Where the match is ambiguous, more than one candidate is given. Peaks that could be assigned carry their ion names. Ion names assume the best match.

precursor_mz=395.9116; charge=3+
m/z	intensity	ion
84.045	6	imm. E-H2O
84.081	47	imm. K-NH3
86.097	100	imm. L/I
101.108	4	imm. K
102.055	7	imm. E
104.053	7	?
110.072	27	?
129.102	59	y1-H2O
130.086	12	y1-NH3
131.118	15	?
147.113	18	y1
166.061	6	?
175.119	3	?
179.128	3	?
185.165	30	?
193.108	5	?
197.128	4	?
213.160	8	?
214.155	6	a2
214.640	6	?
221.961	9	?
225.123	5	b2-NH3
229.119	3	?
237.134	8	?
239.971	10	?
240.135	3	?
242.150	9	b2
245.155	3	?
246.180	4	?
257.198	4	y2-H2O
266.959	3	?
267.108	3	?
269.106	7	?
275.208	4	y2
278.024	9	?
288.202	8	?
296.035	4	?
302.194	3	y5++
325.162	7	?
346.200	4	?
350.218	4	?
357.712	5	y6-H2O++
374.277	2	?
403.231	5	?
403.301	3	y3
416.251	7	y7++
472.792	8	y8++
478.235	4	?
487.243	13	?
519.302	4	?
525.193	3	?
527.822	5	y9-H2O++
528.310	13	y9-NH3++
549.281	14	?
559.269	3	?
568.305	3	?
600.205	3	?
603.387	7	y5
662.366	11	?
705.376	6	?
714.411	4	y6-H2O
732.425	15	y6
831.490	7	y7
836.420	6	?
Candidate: LQLVEAEKKK (firm)
PTMs: none
Chemical formula: C53H96N14O16
Calculated mass: 1184.7129 Da
Error: +0.1 ppm
Intensity explained: 56%
Backbone bonds with an ion: 7 of 9
Precursor neutral mass: 1184.713 Da
Likely also present: LVHMSEDKVK [z=3] - b2 213.160, y2 246.180, b3 350.218, y3 374.277, y6 705.376, y7 836.420

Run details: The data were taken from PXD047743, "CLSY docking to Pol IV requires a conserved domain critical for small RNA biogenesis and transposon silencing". Species of origin: Arabidopsis thaliana. Sample details: material: flowers, immunoprecipitated. Protein cleavage by trypsin. The peptides were measured on Q Exactive.